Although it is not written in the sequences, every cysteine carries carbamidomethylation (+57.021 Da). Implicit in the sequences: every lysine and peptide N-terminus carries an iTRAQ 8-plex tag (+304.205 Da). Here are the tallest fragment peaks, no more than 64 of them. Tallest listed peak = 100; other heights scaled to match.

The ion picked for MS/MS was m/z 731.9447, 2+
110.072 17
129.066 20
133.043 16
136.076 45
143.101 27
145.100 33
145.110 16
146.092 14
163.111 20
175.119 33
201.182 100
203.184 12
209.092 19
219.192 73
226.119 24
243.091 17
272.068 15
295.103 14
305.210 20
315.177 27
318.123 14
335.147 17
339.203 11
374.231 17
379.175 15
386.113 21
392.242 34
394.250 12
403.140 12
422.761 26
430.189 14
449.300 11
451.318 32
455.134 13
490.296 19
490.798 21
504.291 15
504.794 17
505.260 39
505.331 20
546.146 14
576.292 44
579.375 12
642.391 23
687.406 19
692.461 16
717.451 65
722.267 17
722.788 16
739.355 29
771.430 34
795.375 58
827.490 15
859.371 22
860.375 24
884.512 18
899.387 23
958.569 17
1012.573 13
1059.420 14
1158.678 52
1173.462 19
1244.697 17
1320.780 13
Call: SLHELQK - 0.50; or SLHEIQK - 0.50
Labelled peaks, taking the likeliest candidate: 771.430 (b4+), 392.242 (b1+), 451.318 (y1+), 642.391 (b3+), 505.331 (b2+), 884.512 (b5+), 958.569 (y5+), 110.072 (immonium H), 692.461 (y3+), 1012.573 (b6+), 579.375 (y2+)

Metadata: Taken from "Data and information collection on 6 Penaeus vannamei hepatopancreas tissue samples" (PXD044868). Origin (species): Penaeus vannamei. Recorded for this sample: material: hepatopancreas; treatment: white spot syndrome virus infection; time: 12 h post infection. Enzyme: trypsin. Recorded on Q Exactive HF.